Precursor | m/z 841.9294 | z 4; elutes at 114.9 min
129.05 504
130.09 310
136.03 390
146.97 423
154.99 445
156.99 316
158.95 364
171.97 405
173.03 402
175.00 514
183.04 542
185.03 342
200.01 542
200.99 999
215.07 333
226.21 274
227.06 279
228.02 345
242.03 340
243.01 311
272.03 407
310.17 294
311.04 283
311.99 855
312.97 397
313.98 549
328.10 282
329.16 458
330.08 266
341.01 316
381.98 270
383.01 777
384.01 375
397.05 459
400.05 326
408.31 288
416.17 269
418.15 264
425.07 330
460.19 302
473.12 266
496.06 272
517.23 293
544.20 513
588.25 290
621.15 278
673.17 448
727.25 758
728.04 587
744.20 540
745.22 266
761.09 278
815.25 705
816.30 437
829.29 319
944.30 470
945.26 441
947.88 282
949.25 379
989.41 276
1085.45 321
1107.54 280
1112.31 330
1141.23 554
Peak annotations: 146.97 (y1 +K), 416.17 (y3 +IR), 473.12 (y4 +G), 544.20 (y5 +A), 673.17 (y6 +E), 744.20 (y7 +A), 815.25 (y8 +A), 408.31 (y8 2+), 944.30 (y9 +E), 1141.23 (y21 2+), 761.09 (y21 3+), 989.41 (y27 3+), 200.01 (b2 +QA), 329.16 (b3 +E), 400.05 (b4 +A), 381.98 (b4-H2O), 496.06 (b5-NH3), 171.97 (a2), 947.88 (b17-NH3 2+ or b17-H2O 2+), 136.03 (Imm-Y), 745.22 (y7 M+1), 816.30 (y8 M+1)
Top candidate: QAEAILSNQEYTLAHLEPPDSLEAAEAGIRK
Estimated confidence: probable, 90%
Modifications: none | Mass error: -1.8 ppm | Protein match: Spectrin beta chain, erythrocytic (SPTB, P11277) | Position in protein: 1179-1209 | Measured neutral mass: 3363.688 Da | Residues whose order the peaks leave open: Q1-A2, I5-E10, Y11-L22, I29-R30

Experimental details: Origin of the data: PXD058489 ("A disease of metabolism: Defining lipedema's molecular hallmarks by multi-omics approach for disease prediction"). The analysed material came from Homo sapiens. The sample: run type: fraction series; material: subcutaneous adipose tissue; fraction: gel slice 1. Digested with trypsin. Run on Orbitrap Fusion Lumos. Fragments were measured at unit resolution, so match them within 0.5 m/z.